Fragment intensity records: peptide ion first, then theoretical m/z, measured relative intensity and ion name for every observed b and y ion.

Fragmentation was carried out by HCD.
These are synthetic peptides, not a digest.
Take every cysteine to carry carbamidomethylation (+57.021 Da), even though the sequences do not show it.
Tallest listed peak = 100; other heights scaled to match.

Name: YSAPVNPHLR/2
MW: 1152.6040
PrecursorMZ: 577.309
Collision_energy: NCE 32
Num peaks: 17
175.119 8 y1
251.103 15 b2
288.203 5 y2
318.682 6 y5++
322.140 2 b3
368.217 3 y6++
416.743 84 y7++
419.193 1 b4
425.262 3 y3
452.262 26 y8++
495.778 2 y9++
522.315 64 y4
636.358 54 y5
735.426 24 y6
832.479 100 y7
903.516 23 y8
990.548 19 y9

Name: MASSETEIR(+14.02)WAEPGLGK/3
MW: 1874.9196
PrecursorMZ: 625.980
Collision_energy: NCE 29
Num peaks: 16
147.113 2 y1
203.085 25 b2
204.134 10 y2
290.117 7 b3
317.218 2 y3
471.293 32 y5
514.288 2 y9++
570.830 9 y10++
600.335 2 y6
635.351 2 y11++
685.875 19 y12++
750.396 15 y13++
793.912 28 y14++
837.428 100 y15++
857.452 2 y8
872.947 54 y16++

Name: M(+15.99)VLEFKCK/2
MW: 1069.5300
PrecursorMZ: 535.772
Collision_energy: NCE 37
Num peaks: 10
147.113 100 y1
247.111 65 b2
307.143 85 y2
360.195 31 b3
412.720 13 y6++
435.238 31 y3
582.307 50 y4
711.349 56 y5
824.433 74 y6
923.502 12 y7

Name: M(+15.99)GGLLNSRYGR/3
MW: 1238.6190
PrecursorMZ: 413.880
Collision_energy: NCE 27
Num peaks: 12
175.119 5 y1
205.064 9 b2
232.140 2 y2
262.086 3 b3
319.672 9 y5++
376.694 62 y6++
395.204 7 y3
433.236 63 y7++
489.778 24 y8++
518.288 56 y9++
546.799 100 y10++
752.380 1 y6

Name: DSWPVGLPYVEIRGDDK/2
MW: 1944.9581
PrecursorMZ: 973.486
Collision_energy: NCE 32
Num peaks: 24
147.113 5 y1
262.140 5 y2
389.146 6 b3
486.198 6 b4
590.289 3 y5
596.304 12 y10++
642.288 3 b6
652.846 1 y11++
681.357 4 y12++
703.373 9 y6
730.891 1 y13++
755.372 3 b7
779.417 24 y14++
832.416 6 y7
872.457 3 y15++
915.973 1 y16++
931.484 6 y8
1094.548 5 y9
1191.600 100 y10
1304.684 6 y11
1361.706 25 y12
1460.774 8 y13
1557.827 23 y14
1684.833 2 b15

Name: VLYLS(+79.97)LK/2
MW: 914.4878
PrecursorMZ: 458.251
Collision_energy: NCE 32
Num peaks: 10
147.113 25 y1
213.160 100 b2
260.197 48 y2
352.175 3 y5++
376.223 3 b3
408.717 2 y6++
427.195 20 y3
540.279 9 y4
703.343 87 y5
816.427 42 y6